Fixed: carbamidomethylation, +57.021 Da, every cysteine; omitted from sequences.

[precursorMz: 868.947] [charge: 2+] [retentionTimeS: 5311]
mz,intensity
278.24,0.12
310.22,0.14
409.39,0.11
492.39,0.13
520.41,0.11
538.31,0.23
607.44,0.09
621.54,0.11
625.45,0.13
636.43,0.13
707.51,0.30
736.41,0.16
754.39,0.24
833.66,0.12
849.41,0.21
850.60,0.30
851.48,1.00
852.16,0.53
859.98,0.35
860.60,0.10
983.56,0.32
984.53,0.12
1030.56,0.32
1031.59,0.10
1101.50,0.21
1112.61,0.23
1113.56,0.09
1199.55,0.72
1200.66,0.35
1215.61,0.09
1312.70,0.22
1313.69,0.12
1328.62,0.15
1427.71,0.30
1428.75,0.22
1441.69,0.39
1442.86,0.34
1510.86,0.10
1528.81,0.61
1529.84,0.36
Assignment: AHSEISELYANLVYK
Confidence in the match: very strong
Modifications: none; Chemical formula: C79H121N19O25; Explained intensity: 80%; Cleavages seen: 12 of 14; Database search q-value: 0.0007; Protein: U3 small nucleolar RNA-associated protein MPP10 (MPP10, P47083); Location: 433-447; Taxon: Saccharomyces cerevisiae; Neutral mass: 1735.879 Da; Order not fixed by the main ion series: L8-Y9, Y14-K15
Identified fragments:
278.24: b3-H2O+
310.22: y2+
409.39: y3+
492.39: y8++
520.41: b5-H2O+
538.31: b5+
607.44: b6-H2O+
625.45: b6+
636.43: y5+
707.51: y6+
736.41: b7-H2O+
754.39: b7+
833.66: y14++
849.41: b8-H2O+
859.98: precursor-H2O++
983.56: y8+
984.53: y8+ M+1
1030.56: b9+
1031.59: b9+ M+1
1101.50: b10+
1112.61: y9+
1113.56: y9+ M+1
1199.55: y10+
1200.66: y10+ M+1
1215.61: b11+
1312.70: y11+
1313.69: y11+ M+1
1328.62: b12+
1427.71: b13+
1428.75: b13+ M+1
1441.69: y12+
1442.86: y12+ M+1
1510.86: y13-H2O+
1528.81: y13+
1529.84: y13+ M+1

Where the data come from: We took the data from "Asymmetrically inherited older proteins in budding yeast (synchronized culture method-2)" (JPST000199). Material from Saccharomyces cerevisiae was analysed. Sample details: run type: fraction series; material: mother cells; time: one synchronized cell cycle from virgin G1 cells; fraction: 9. Proteins were digested with trypsin. The instrument used was LTQ Orbitrap. MS2 resolution: low (0.5 m/z tolerance).